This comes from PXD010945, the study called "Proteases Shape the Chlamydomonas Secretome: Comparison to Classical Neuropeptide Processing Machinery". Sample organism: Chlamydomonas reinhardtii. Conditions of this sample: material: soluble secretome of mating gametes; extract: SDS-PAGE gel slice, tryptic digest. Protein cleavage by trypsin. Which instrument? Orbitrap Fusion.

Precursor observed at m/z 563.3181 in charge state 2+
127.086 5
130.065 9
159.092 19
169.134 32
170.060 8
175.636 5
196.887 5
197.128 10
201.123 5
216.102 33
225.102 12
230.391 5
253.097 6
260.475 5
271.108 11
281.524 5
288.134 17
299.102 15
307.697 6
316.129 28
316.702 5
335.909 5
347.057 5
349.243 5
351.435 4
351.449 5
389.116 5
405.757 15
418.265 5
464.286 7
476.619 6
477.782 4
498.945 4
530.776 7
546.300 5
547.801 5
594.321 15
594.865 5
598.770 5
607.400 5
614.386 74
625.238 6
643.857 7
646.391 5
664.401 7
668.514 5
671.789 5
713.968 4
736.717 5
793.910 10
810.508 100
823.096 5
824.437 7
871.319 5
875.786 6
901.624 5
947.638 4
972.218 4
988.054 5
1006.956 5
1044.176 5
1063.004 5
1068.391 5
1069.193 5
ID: WEPVPVASLK
ID confidence: fairly confident, 90%
Modified residues: none; Precursor error: -1.2 ppm; Intensity explained: 49%; From protein: RCC1-like domain-containing protein (CHLRE_12g498450v5, A8JGJ7); Protein positions: 374-383; Organism: Chlamydomonas reinhardtii
Fragment matches:
mz,ion
418.265,y4
614.386,y6
307.697,y6 2+
810.508,y8
405.757,y8 2+
316.129,b2
288.134,a2
169.134,internal PV-CO
197.128,internal PV
201.123,internal SL
464.286,internal PVPVA
159.092,Imm-W